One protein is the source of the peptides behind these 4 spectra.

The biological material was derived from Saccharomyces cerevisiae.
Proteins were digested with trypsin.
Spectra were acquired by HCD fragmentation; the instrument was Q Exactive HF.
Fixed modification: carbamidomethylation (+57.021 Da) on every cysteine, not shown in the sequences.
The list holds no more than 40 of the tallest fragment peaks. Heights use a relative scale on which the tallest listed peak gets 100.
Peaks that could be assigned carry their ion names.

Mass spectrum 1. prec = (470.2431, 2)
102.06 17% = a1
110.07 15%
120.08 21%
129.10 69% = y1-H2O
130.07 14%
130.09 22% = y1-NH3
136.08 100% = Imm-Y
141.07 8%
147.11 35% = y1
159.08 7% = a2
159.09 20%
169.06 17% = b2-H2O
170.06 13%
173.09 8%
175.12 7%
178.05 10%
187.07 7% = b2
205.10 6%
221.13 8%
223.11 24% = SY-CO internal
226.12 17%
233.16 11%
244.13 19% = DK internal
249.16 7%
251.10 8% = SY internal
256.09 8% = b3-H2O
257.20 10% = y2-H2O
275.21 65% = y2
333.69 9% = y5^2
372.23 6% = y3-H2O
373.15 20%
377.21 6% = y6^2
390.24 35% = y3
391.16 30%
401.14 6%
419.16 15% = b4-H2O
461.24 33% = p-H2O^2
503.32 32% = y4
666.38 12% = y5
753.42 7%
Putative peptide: EGSYIDKK
Certainty: 0.99

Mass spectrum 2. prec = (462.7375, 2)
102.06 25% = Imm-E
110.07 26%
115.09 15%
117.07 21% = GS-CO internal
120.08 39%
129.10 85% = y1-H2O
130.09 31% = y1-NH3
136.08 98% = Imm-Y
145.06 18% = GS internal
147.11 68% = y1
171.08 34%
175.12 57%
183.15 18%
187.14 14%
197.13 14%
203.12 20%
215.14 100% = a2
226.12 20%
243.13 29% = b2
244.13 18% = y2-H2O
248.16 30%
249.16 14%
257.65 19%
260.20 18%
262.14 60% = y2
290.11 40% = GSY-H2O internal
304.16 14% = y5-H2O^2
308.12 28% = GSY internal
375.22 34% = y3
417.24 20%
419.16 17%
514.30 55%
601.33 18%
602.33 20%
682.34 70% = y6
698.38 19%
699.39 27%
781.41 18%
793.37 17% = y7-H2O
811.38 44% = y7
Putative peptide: IEGSYIDK
Certainty: 0.99

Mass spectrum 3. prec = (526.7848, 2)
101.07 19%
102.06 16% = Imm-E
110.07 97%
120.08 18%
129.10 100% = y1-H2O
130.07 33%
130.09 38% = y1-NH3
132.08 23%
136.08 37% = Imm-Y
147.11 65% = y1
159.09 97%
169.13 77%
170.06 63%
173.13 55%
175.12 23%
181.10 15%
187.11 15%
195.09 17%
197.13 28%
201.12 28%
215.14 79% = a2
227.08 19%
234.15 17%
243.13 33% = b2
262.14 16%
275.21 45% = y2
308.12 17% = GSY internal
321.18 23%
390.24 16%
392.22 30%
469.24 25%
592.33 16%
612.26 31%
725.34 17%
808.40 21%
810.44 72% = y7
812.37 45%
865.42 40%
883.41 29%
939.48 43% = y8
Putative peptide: IEGSYIDKK
Certainty: 0.99

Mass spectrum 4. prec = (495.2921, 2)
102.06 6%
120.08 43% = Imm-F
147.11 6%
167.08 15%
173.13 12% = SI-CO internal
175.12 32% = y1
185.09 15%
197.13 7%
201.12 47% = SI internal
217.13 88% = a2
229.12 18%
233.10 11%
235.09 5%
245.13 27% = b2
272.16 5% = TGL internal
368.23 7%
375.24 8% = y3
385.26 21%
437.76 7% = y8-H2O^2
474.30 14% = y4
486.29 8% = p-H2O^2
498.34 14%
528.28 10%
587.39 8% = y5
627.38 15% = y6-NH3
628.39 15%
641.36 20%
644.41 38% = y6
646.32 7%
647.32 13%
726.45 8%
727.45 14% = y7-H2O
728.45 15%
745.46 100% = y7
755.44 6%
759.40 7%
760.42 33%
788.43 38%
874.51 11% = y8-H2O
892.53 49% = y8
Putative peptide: PFTGLVSIR
Certainty: 0.99

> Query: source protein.
Small ribosomal subunit protein uS17A (RPS11A, P0CX47).

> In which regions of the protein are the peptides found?
IEGSYIDK (49-56), IEGSYIDKK (49-57), EGSYIDKK (50-57), PFTGLVSIR (59-67).

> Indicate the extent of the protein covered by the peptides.
covered=18; length=156 residues; coverage=12%